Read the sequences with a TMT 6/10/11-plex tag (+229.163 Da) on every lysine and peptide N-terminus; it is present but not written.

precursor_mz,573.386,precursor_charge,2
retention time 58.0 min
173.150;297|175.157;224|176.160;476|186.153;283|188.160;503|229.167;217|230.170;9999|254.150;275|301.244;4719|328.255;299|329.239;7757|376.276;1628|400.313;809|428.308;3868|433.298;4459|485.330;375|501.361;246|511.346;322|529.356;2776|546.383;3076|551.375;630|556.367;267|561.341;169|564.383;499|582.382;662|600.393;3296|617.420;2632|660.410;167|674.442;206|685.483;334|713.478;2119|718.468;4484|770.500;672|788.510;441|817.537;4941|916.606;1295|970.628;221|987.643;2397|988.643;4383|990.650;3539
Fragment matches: 230.170 is cleaved tag, 301.244 is a1, 329.239 is b1, 376.276 is y1, 400.313 is a2, 428.308 is b2, 433.298 is y2, 501.361 is a3, 511.346 is b3-H2O, 529.356 is b3, 546.383 is y3, 564.383 is parent-H2O^2, 582.382 is b4-H2O, 600.393 is b4, 617.420 is y4, 685.483 is a5, 713.478 is b5, 718.468 is y5, 770.500 is b6, 817.537 is y6
Rank 1: VVTALGK [near certain, 99%]
PTMs: only the fixed ones | Elemental formula: C47[13C]8H98N10[15N]2O13 | Calculated monoisotopic mass: 1144.7585 Da | Intensity explained: 78% | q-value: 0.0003 | Protein match: LIM domain-containing protein (stck, Q8INQ9) | Taxon: Drosophila melanogaster | Order not shown by the fragments: none

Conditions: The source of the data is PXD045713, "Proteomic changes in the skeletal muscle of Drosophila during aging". Species of origin: Drosophila melanogaster. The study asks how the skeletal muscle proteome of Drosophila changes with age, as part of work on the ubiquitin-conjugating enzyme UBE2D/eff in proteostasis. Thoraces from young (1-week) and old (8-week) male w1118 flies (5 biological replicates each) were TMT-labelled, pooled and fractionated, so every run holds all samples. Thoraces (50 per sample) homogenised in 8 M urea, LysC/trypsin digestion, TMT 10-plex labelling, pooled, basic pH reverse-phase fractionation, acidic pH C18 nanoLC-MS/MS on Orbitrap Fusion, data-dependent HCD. The sample: run type: fraction series; strain: w1118; material: thorax (skeletal muscle), male; mixed conditions: age 1 week and 8 weeks; fraction: 10. The peptides come from proteins digested with trypsin. MS/MS on Orbitrap Fusion, fragmentation by HCD.